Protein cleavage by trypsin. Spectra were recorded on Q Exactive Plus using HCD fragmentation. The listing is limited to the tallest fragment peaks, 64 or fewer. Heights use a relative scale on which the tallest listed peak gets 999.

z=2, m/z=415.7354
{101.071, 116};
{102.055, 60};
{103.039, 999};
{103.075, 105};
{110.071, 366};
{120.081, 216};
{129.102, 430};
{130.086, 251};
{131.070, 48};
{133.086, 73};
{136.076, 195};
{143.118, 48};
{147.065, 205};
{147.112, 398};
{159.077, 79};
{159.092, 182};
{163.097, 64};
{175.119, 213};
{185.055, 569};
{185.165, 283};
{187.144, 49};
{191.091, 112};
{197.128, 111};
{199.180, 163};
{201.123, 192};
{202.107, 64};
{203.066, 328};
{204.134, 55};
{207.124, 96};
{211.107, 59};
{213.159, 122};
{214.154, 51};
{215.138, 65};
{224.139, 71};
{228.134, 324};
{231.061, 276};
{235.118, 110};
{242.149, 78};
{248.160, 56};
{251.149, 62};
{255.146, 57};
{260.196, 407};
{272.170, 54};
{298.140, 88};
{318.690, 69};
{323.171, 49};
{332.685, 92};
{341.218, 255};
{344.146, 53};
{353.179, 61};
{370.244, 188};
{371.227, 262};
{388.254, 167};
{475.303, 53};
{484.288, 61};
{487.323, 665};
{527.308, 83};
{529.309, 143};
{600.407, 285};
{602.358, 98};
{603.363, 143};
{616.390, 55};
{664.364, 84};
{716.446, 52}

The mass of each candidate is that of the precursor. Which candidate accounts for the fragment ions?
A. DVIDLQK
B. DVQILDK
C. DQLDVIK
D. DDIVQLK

Best fit: D

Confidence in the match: firm
Annotated peaks: 101.071 -> Q immonium, 129.102 -> y1-H2O, 130.086 -> y1-NH3, 147.112 -> y1, 203.066 -> a2, 231.061 -> b2, 260.196 -> y2, 341.218 -> int IVQ, 344.146 -> b3, 370.244 -> y3-H2O, 371.227 -> y3-NH3, 388.254 -> y3, 487.323 -> y4, 600.407 -> y5